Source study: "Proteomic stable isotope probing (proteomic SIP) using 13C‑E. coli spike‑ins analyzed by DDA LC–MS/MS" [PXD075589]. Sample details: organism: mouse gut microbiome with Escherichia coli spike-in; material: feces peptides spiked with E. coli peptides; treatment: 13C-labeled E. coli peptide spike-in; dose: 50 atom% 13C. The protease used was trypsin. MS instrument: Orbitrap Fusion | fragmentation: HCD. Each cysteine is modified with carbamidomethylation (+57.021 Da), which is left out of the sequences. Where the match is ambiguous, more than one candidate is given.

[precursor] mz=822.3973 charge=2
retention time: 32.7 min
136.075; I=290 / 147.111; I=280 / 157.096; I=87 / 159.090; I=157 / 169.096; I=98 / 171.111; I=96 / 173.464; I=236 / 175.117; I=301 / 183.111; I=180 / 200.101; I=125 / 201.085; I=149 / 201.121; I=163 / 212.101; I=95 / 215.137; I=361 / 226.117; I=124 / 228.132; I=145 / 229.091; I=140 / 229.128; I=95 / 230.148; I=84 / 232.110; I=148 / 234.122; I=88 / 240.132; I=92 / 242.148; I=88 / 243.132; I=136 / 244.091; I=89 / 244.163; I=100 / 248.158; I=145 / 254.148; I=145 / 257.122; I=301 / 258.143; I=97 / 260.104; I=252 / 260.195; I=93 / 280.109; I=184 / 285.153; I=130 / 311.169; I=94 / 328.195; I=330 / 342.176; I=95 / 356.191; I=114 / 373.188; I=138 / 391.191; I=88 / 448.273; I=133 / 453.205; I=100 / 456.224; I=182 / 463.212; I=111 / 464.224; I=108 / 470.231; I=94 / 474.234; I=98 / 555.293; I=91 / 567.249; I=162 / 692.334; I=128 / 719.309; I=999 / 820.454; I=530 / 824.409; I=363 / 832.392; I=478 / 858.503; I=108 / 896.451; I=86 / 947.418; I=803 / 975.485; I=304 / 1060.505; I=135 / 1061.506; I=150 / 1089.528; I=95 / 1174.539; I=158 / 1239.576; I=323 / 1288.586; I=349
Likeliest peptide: AGAGVNNIDLPACSER
Estimated probability: 99%
Modifications: only the fixed ones | Error: +4.1 ppm | Matched intensity: 42% | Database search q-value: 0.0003 | Observed mass: 1642.780 Da | Residues whose order the peaks leave open: A1-A3, P11-C13, S14-E15
Fragment ions: 175.12 y1, 391.19 y3, 719.31 y6, 832.39 y7, 947.42 y8, 1060.51 y9, 1174.54 y10, 1288.59 y11, 200.10 b3, 257.12 b4, 356.19 b5, 470.23 b6, 453.21 b6-NH3, 567.25 b7-NH3, 229.13 a4, 328.20 a5, 228.13 int. AGV, 285.15 int. GAGV, 342.18 int. NNI, 1061.51 y9+i